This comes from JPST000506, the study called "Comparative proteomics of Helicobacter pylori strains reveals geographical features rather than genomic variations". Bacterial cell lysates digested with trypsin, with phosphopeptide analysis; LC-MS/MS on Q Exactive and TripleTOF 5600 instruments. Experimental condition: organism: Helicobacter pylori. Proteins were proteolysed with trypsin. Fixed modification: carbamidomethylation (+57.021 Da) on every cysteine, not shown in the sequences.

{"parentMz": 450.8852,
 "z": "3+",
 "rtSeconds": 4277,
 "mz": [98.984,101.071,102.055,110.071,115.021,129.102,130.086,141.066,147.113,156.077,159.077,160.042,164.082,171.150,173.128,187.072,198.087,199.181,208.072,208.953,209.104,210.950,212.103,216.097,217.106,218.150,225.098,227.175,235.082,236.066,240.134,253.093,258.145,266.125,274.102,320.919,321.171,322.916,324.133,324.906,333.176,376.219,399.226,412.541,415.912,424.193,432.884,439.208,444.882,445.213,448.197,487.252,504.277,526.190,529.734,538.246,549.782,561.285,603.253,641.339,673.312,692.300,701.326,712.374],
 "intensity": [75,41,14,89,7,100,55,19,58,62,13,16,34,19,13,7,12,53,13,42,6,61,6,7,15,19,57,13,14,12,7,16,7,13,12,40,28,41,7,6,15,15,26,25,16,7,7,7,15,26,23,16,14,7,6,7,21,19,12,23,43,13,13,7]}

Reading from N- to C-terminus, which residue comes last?
K, that is, lysine.

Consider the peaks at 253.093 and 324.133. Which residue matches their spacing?
The gap comes to 71.040. The residue that fits is alanine (A), residue mass 71.037.

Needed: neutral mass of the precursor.
Mass (neutral) 1349.634 Da, computed as (m/z − 1.00728) × 3.

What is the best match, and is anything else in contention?
N[+0.9840]HADSLAHQTQK
Posterior probability: 98%

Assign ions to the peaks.
147.113: y1 +K
376.219: y3 +TQ
504.277: y4 +Q
641.339: y5 +H
321.171: y5²⁺
712.374: y6 +A
549.782: y10²⁺
412.541: y11³⁺ +H
253.093: b2 +N[+0.9840]H
324.133: b3 +A
526.190: b5 +DS
424.193: b8²⁺ +LAH
129.102: y1-H2O
130.086: y1-NH3
258.145: y2-NH3
487.252: y4-NH3
235.082: b2-H2O
236.066: b2-NH3
692.300: b7-H2O
529.734: b10-H2O²⁺
225.098: a2
444.882: parent-H2O³⁺
445.213: parent-NH3³⁺
274.102: ADS internal
101.071: imm Q
110.071: imm H